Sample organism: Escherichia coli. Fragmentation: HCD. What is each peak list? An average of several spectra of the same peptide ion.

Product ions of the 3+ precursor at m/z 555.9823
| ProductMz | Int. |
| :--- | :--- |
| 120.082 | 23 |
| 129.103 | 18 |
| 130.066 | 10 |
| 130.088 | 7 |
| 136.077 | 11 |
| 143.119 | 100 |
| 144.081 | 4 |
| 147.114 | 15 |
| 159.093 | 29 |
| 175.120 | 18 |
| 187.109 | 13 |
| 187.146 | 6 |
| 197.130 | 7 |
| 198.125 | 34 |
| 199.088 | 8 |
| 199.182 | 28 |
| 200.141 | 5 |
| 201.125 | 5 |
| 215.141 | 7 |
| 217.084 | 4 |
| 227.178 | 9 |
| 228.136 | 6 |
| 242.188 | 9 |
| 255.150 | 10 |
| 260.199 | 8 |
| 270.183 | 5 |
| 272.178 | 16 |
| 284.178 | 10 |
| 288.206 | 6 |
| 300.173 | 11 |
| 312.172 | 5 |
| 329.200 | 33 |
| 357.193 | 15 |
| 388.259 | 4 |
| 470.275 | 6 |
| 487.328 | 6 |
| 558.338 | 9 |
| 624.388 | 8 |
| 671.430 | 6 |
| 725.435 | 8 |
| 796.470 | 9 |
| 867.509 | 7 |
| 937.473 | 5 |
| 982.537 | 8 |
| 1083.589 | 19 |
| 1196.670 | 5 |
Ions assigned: 129.103 is y_1-H2O; 130.088 is y_1-NH3; 143.119 is a_1; 147.114 is y_1; 159.093 is imm(W); 187.146 is internal IT-CO; 197.130 is internal IT-H2O; 199.182 is internal LI-CO; 200.141 is internal VQ-CO; 215.141 is internal IT; 217.084 is internal TD; 227.178 is internal LI; 228.136 is internal VQ; 242.188 is y_2-H2O; 260.199 is y_2; 272.178 is internal WL-CO; 300.173 is internal WL; 329.200 is a_2; 357.193 is b_2; 388.259 is y_3; 470.275 is b_3; 487.328 is y_4; 624.388 is y_5; 725.435 is y_6; 796.470 is y_7; 867.509 is y_8; 982.537 is y_9; 1083.589 is y_10; 1196.670 is y_11
Shortlist:
1) (+57.02)-LWLITDAATHVQLK (confidence 99%)
Modified residues: carbamidomethylation on the N-terminus
Chemical formula: C77H124N20O21
Calculated mass: 1664.9250 Da
Explained intensity: 69%
Source protein: Protein YdhQ (ydhQ, P77552)
Order not shown by the fragments: L1-W2